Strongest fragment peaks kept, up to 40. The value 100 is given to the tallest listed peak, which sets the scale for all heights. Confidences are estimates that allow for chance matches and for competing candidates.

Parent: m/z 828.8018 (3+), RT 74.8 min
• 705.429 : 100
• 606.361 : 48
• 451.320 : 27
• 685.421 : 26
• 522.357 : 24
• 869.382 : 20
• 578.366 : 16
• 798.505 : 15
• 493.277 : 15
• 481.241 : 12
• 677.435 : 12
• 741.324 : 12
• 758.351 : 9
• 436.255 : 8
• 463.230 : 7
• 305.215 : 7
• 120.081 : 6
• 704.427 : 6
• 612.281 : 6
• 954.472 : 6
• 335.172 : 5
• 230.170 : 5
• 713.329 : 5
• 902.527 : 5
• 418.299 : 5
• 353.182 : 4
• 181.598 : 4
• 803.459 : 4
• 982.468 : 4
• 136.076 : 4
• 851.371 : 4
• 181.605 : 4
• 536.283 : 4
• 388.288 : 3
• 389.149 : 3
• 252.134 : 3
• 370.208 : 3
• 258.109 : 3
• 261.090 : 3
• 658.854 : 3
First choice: [TMTpro]-MGLVPPGTQMEQLLYAK[TMTpro]
Match confidence: 99%
Mods: a TMTpro tag on the N-terminus and a TMTpro tag on K17; Chemical formula: C100[13C]14H188N22[15N]4O30S2; Calculated monoisotopic mass: 2483.3777 Da; Cleavages seen: 8 of 16; Protein match: Sideroflexin-2 (Sfxn2, Q925N2); Protein's organism: Mus musculus; Observed mass: 2483.384 Da; Stretches of unproven order: P5-L13
What each peak is: 451.320 [y(1) +K[TMTpro]] | 522.357 [y(2) +A] | 685.421 [y(3) +Y] | 798.505 [y(4) +L] | 436.255 [b(1) +[TMTpro]-M] | 493.277 [b(2) +G] | 606.361 [b(3) +L] | 705.429 [b(4) +V] | 578.366 [a(3)] | 677.435 [a(4)] | 252.134 [int PPG] | 258.109 [int EQ] | 261.090 [int ME] | 353.182 [int PPGT] | 389.149 [int QME] | 481.241 [int PPGTQ] | 612.281 [int PPGTQM] | 136.076 [imm(Y)] | 305.215 [intact tag]

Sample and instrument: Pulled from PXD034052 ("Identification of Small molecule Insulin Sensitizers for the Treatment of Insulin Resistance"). The analysed material came from Mus musculus. Recorded for this sample: multiplex: pooled TMTpro-16plex channels of mixed experimental conditions. For digestion, trypsin was used. Fragmentation was carried out by HCD, with Orbitrap Eclipse as the instrument.